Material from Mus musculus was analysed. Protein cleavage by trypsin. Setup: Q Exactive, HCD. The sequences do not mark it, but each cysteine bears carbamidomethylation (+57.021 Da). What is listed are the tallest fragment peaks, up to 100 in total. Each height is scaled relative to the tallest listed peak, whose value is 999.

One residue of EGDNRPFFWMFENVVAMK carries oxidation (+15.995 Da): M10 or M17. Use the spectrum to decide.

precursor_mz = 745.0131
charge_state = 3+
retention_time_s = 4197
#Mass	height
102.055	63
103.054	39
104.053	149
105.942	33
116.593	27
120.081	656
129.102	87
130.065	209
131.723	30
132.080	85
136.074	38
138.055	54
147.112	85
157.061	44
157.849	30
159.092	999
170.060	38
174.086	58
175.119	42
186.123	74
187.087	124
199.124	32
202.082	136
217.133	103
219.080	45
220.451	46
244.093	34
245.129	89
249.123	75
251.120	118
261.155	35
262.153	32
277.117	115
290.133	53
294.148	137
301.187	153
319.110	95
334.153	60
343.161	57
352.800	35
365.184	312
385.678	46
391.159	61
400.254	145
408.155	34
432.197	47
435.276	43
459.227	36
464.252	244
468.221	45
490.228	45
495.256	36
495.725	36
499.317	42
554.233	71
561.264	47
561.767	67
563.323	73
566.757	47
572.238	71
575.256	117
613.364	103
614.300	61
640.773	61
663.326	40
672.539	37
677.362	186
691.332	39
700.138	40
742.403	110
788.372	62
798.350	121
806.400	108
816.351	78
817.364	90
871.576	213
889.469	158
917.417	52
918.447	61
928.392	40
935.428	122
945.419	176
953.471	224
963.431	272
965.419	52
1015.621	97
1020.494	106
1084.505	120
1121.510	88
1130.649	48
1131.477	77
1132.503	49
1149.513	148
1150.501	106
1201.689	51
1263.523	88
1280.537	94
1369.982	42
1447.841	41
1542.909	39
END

Site: M17. Peptide: EGDNRPFFWMFENVVAM[Oxidation]K. The fragment evidence, y3 at 365.184, y4 at 464.252 and y8 at 953.471, agrees with M17 but not with M10.

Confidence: 0.99
Fragment matches: 102.055: a1 | 104.053: imm. M | 120.081: imm. F | 129.102: y1-H2O | 147.112: y1 | 159.092: imm. W | 217.133: int(PF-CO) | 219.080: int(AM[Oxidation]) | 244.093: int(EN) | 245.129: int(PF) | 277.117: y2-NH3 | 294.148: y2 | 301.187: y3-CH4SO | 334.153: int(FW) | 343.161: int(ENV) | 365.184: y3 | 391.159: int(FEN) | 400.254: y4-CH4SO | 408.155: int(MFE) | 464.252: y4 | 490.228: int(FENV) | 554.233: b5-H2O | 563.323: y5 | 566.757: b9-NH3++ | 572.238: b5 | 575.256: b9++ | 613.364: y6-CH4SO | 640.773: b10++ | 677.362: y6 | 742.403: y7-CH4SO | 798.350: b7-H2O | 806.400: y7 | 816.351: b7 | 889.469: y8-CH4SO | 935.428: a8 | 945.419: b8-H2O | 953.471: y8 | 963.431: b8 | 1084.505: y9 | 1121.510: a9 | 1132.503: b9-NH3 | 1149.513: b9 | 1263.523: b10-NH3 | 1280.537: b10